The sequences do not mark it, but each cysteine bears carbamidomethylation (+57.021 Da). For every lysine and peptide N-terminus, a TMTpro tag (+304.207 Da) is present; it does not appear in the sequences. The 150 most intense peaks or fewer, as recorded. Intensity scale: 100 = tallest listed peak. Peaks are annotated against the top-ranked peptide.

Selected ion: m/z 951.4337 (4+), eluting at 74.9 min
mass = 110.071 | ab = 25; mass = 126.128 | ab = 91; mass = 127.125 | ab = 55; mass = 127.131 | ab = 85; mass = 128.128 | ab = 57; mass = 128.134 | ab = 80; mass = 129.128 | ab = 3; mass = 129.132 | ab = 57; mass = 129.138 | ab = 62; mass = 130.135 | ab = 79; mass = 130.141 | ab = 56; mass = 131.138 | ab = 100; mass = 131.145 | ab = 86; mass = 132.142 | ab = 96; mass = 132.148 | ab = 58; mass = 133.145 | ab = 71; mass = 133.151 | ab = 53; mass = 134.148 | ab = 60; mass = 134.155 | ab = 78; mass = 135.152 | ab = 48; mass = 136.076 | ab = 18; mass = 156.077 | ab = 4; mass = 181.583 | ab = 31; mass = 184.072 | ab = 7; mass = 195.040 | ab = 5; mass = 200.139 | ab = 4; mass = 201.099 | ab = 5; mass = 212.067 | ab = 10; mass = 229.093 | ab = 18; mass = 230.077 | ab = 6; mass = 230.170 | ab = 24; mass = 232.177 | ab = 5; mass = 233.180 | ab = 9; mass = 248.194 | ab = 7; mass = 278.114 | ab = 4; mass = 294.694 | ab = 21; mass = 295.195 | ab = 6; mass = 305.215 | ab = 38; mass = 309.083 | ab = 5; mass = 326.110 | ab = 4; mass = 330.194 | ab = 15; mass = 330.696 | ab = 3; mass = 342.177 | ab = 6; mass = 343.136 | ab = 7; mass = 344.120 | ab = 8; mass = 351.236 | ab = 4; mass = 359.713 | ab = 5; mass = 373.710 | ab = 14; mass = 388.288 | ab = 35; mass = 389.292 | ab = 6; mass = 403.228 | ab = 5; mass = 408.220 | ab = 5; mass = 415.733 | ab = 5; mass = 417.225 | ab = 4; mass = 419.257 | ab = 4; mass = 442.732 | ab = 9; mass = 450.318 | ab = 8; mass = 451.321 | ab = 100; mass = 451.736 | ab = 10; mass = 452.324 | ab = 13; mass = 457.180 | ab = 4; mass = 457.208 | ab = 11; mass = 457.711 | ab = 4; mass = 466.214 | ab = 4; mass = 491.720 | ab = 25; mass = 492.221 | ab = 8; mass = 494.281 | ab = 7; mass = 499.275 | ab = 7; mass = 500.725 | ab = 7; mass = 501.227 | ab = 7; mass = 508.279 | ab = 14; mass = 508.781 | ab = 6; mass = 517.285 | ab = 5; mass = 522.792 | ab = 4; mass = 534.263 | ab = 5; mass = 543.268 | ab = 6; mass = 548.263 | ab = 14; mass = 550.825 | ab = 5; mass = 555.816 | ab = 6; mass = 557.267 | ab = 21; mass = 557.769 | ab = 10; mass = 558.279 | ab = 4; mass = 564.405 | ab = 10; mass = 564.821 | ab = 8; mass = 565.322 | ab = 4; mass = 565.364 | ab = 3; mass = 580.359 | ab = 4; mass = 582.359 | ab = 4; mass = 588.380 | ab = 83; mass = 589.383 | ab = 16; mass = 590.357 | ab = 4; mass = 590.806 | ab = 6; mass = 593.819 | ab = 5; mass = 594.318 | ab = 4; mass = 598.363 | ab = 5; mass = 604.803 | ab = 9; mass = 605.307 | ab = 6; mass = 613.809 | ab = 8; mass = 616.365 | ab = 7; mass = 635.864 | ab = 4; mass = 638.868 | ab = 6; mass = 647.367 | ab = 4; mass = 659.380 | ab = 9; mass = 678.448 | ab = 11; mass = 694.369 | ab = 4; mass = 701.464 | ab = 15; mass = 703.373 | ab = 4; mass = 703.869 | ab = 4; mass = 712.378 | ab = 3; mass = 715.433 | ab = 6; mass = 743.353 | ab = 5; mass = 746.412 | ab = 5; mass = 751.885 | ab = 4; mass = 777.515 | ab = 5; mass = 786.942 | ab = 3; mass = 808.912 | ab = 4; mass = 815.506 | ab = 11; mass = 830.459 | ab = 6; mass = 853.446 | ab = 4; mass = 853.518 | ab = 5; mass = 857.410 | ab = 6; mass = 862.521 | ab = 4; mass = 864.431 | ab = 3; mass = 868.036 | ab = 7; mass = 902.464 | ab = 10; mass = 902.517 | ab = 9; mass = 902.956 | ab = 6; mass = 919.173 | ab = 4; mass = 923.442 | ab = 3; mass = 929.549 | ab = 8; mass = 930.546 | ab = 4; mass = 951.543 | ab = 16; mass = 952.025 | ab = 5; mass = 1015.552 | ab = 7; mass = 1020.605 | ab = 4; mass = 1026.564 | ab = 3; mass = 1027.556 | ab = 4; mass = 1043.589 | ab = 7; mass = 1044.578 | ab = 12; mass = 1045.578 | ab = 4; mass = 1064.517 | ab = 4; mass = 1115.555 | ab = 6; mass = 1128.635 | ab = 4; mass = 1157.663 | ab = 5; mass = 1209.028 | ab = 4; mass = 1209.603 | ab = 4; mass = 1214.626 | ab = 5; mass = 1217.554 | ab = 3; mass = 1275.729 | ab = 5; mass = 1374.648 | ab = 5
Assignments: 131.138 = reporter, 451.321 = y1+, 132.142 = reporter, 126.128 = reporter, 131.145 = reporter, 127.131 = reporter, 588.380 = y2+, 128.134 = reporter, 130.135 = reporter, 134.155 = reporter, 133.145 = reporter, 129.138 = reporter, 134.148 = reporter, 132.148 = reporter, 129.132 = reporter, 128.128 = reporter, 130.141 = reporter, 127.125 = reporter, 133.151 = reporter, 135.152 = reporter, 305.215 = tag ion, 110.071 = imm. H, 557.267 = b7-H3PO4++, 294.694 = y2++, 136.076 = imm. Y, 589.383 = y2+ 13C, 701.464 = y3+, 330.194 = b3-H3PO4++, 373.710 = b4-H3PO4++, 452.324 = y1+ 13C, 457.208 = b5-H2O++, 815.506 = y4+, 557.769 = b7-H3PO4++ 13C, 659.380 = b3-H3PO4+, 929.549 = y5+, 613.809 = b8-H3PO4++, 343.136 = internal NNN, 1043.589 = y6+, 501.227 = b6-H3PO4++ 13C, 500.725 = b6-H3PO4++, 342.177 = internal NNI, 295.195 = y2++ 13C, 746.412 = b4-H3PO4+, 417.225 = b5-H3PO4++, 466.214 = b5++, 590.357 = b2+, 457.180 = internal NNNN, 457.711 = b5-H2O++ 13C, 351.236 = y3++, 635.864 = y8++, 930.546 = y5+ 13C, 129.128 = reporter, 330.696 = b3-H3PO4++ 13C, 1026.564 = y6-NH3+
Leading candidate: RES[Phospho]SSS[Phospho]LLYNNNNNNNMNNINNNIHK isolated at M+2
Chance of being right: 55%
Could also be: RES[Phospho]SSSLLY[Phospho]NNNNNNNMNNIN[Deamidated]NNIHK isolated at M+1, 15%; RES[Phospho]SS[Phospho]SLLYNNNNNNNMNNINNNIHK isolated at M+2, 10%
Measured neutral mass: 3801.706 Da (M+2 peak)

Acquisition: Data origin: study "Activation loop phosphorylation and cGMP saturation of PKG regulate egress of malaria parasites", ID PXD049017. The sample derives from Plasmodium falciparum 3D7. Conditions of this sample: strain: 3D7; material: schizonts; treatment: compound 2 for 2 h then washout for 15 min; extract: phosphopeptides (SMOAC TiO2 and Fe-NTA), high pH reversed-phase fraction; tmt mix: PKG-GFP control, pkg T695A and pkg T695E lines (rapamycin treated), 3 biological x 2 technical replicates; fraction: 4. Enzymatic digestion was performed using trypsin. Data were collected with HCD fragmentation on Orbitrap Eclipse.